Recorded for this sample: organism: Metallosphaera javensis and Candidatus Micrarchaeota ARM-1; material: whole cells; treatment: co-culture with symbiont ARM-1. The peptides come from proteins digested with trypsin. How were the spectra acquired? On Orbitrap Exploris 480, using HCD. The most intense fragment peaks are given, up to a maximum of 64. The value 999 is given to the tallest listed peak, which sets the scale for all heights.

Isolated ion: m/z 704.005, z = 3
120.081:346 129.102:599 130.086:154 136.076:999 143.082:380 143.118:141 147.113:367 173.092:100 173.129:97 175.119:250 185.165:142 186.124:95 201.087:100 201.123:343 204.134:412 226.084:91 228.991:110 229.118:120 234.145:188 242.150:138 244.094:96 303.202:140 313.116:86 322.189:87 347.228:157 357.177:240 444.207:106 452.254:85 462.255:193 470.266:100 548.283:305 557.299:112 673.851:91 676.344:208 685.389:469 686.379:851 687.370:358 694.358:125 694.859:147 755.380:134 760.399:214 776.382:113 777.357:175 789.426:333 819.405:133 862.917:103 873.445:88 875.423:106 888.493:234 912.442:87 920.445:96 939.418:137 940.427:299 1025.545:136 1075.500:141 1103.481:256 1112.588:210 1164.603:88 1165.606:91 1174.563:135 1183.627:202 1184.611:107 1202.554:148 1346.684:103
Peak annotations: 175.119 is y1 | 322.189 is y2 | 548.283 is y4 | 676.344 is y5 | 789.426 is y6 | 888.493 is y7 | 1025.545 is y8 | 1112.588 is y9 | 1183.627 is y10 | 1346.684 is y11 | 673.851 is y11(2+) | 755.380 is y12(2+) | 819.405 is y14(2+) | 862.917 is y15(2+) | 143.082 is b2 | 1165.606 is y10-18 | 120.081 is imm. F | 136.076 is imm. Y
Putative IDs:
- AAENSGAYYASHVLQPEFR, probability 0.99
Calculated mass: 2108.9916 Da
Explained intensity: 33%
Bonds covered: 14 of 18
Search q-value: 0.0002
Observed mass: 2108.993 Da
Order not shown by the fragments: E3-N4, G6-A7, P16-E17